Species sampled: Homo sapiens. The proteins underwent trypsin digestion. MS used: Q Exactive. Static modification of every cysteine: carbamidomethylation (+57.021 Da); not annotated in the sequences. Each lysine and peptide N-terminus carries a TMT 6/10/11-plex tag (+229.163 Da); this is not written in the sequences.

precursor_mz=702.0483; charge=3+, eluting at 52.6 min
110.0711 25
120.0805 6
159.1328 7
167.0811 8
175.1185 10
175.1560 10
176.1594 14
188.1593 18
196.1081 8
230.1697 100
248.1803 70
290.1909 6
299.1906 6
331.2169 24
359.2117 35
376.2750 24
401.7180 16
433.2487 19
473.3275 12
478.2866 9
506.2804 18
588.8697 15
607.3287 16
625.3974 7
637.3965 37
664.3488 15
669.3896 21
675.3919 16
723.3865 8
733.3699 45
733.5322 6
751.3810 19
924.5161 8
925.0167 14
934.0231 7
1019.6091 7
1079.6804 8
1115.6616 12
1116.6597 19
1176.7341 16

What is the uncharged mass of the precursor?
In daltons, 2103.123, from (m/z − 1.00728) × 3.

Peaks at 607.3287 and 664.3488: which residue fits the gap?
Measured gap 57.0201 versus residue mass 57.0215: a match to glycine (G).

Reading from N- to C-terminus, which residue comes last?
Lysine [K].

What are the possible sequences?
EFTGS(ph)PPSSATKK
P(correct): 0.99

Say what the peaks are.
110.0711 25 none
120.0805 6 imm F
159.1328 7 none
167.0811 8 none
175.1185 10 none
175.1560 10 none
176.1594 14 none
188.1593 18 none
196.1081 8 none
230.1697 100 tag ion
248.1803 70 none
290.1909 6 none
299.1906 6 none
331.2169 24 a1
359.2117 35 b1
376.2750 24 y1
401.7180 16 none
433.2487 19 none
473.3275 12 none
478.2866 9 a2
506.2804 18 b2
588.8697 15 y7^2
607.3287 16 b3
625.3974 7 none
637.3965 37 y8^2
664.3488 15 b4
669.3896 21 p-H3PO4^3
675.3919 16 none
723.3865 8 none
733.3699 45 b5-H3PO4
733.5322 6 y2
751.3810 19 none
924.5161 8 none
925.0167 14 none
934.0231 7 none
1019.6091 7 none
1079.6804 8 y6
1115.6616 12 none
1116.6597 19 none
1176.7341 16 y7

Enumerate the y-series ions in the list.
y1, y2, y6, y7 and y8.

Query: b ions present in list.
b1, b2, b3 and b4.

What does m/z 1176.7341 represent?
Ion y7 is the peak at m/z 1176.7341: the last 7 residues (PSSATKK), charge 1+.